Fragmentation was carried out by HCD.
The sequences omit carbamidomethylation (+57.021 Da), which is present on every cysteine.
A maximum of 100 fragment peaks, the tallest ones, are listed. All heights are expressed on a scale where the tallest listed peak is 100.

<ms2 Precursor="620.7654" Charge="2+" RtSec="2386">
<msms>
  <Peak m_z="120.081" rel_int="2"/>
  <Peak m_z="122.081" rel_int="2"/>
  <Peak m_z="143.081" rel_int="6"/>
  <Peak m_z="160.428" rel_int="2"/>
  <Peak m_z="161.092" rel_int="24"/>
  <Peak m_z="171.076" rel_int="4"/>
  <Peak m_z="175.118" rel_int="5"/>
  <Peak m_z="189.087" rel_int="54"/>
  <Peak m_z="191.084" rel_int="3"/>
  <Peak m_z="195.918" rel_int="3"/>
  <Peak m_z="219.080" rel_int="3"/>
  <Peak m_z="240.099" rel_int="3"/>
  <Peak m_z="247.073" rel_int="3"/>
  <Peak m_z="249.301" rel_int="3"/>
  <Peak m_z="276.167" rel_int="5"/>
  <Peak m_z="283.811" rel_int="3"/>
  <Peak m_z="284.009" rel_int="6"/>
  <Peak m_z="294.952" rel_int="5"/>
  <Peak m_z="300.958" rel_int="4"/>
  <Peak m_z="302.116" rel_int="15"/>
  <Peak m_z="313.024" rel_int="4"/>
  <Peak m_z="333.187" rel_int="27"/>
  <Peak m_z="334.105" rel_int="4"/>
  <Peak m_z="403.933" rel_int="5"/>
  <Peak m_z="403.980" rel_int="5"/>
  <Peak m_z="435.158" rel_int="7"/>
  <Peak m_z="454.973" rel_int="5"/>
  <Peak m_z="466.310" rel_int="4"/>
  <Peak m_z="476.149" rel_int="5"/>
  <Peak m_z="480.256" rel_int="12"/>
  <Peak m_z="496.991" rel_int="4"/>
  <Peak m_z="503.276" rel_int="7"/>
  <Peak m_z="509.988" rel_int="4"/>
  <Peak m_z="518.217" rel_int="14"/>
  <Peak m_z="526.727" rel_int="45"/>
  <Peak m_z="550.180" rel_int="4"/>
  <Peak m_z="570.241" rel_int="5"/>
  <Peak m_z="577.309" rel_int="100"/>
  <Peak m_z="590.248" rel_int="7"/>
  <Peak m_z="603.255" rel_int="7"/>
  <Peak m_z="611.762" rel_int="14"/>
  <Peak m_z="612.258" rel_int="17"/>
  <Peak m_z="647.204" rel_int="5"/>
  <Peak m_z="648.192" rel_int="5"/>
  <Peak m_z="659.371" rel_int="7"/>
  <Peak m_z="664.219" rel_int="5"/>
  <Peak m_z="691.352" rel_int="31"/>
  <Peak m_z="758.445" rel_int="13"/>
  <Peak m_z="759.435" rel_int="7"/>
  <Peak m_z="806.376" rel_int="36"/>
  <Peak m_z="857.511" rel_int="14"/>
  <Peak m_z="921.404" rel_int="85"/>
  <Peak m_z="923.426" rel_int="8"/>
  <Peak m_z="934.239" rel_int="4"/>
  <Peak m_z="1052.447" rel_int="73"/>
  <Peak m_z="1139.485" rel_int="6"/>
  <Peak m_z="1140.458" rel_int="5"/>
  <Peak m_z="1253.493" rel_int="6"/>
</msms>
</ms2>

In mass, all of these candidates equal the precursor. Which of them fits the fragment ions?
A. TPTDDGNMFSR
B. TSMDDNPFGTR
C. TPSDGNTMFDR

B
b and y ions matched: 3 for A, 16 for B and 3 for C.

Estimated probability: 99%
Ions assigned:
175.118: y1
276.167: y2
333.187: y3
480.256: y4
577.309: y5
691.352: y6
806.376: y7
921.404: y8
1052.447: y9
526.727: y9++
1139.485: y10
570.241: y10++
189.087: b2
435.158: b4
550.180: b5
664.219: b6
518.217: y9-NH3++
171.076: b2-H2O
302.116: b3-H2O
647.204: b6-NH3
161.092: a2
611.762: p-H2O++
612.258: p-NH3++
191.084: int(SM-CO)
219.080: int(SM)
247.073: int(MD)
334.105: int(SMD)
120.081: immonium F